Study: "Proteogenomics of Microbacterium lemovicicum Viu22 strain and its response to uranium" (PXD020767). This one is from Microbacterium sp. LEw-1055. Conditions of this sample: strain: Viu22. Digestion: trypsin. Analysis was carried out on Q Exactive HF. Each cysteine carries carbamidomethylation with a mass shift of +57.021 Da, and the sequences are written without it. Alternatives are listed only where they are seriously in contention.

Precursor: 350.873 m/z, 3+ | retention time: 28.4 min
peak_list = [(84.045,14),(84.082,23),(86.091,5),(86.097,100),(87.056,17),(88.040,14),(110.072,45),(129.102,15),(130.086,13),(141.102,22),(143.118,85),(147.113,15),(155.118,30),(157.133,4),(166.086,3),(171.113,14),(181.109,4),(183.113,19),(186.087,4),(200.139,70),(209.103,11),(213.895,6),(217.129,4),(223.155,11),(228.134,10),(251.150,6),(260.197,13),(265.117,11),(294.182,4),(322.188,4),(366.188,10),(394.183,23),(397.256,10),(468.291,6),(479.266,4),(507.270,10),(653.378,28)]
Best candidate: NIAVGQAHIK
Estimated confidence: very strong, 99%
Mods: none | Calculated monoisotopic mass: 1049.5982 Da | Share of listed intensity explained: 79% | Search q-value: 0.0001 | Observed mass: 1049.597 Da | Order not shown by the fragments: N1-I2, A3-V4, G5-Q6
Ion assignments:
147.113  y(1)
260.197  y(2)
397.256  y(3)
468.291  y(4)
653.378  y(6)
228.134  b(2)
129.102  y(1)-H2O
130.086  y(1)-NH3
87.056  a(1)
200.139  a(2)
143.118  internal-AV-CO
171.113  internal-AV
181.109  internal-AH-CO
186.087  internal-GQ
209.103  internal-AH
223.155  internal-HI-CO
251.150  internal-HI
322.188  internal-AHI
394.183  internal-GQAH
84.045  Imm-Q-NH3
84.082  Imm-K-NH3
86.097  Imm-L/I
110.072  Imm-H